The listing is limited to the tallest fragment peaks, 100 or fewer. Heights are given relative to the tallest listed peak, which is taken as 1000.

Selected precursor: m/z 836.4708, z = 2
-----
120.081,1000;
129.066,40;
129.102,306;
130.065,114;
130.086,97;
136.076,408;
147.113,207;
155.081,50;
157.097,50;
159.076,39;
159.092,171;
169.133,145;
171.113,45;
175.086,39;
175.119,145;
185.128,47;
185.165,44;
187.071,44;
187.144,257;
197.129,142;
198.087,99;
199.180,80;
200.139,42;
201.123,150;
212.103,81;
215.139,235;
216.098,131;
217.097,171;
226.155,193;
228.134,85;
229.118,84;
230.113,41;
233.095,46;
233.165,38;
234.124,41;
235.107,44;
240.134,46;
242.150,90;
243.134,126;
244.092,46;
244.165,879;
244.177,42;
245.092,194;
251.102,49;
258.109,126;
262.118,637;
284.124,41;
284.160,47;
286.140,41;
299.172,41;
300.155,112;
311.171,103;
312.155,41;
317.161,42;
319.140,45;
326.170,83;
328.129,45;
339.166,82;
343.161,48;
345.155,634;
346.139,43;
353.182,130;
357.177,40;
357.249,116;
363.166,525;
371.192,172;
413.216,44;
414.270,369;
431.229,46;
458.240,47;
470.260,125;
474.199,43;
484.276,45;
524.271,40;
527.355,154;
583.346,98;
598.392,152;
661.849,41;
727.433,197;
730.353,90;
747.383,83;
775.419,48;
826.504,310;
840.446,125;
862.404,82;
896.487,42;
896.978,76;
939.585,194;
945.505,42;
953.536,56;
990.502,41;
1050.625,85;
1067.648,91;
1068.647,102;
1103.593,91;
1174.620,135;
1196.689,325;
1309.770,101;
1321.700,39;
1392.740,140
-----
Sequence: FNTIEQLVEAIGLPK
Estimated probability: 0.99
Modifications: none; Molecular formula: C77H126N18O23; Theoretical neutral mass: 1670.9243 Da; Share of listed intensity explained: 69%; Bond coverage: 13 of 14; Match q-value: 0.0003; Stretches of unproven order: F1-N2
Peak identities:
- F immonium, 120.08
- y2, 244.17
- b2, 262.12
- b3-H2O, 345.16
- b3, 363.17
- y4, 414.27
- y11, 1196.69
- y8, 826.50
- y1-H2O, 129.10
- int(TI-CO), 187.14
- int(TI), 215.14
- y1, 147.11
- y7, 727.43
- b2-NH3, 245.09
- y9, 939.59
- y2-H2O, 226.16
- int(IEQ), 371.19
- y5, 527.36
- y6, 598.39
- int(VE-CO), 201.12
- int(TI-H2O), 197.13
- int(NT), 216.10
- int(IEQ-H2O), 353.18
- int(EQ), 258.11
- int(IE), 243.13
- int(EQLV), 470.26
- y3, 357.25
- int(VEA), 300.16
- y10 13C, 1068.65
- y12, 1309.77
- int(NT-H2O), 198.09
- y1-NH3, 130.09
- y10, 1067.65
- int(QL), 242.15
- y10-NH3, 1050.63
- int(VE), 229.12
- b4-H2O, 458.24
- int(AI), 185.13
- int(IEQL), 484.28
- int(IG), 171.11
- b3-NH3, 346.14
- b8, 945.51
- a2, 234.12
- int(EQ-CO), 230.11

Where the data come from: Protease: trypsin. MS/MS on Q Exactive, fragmentation by HCD.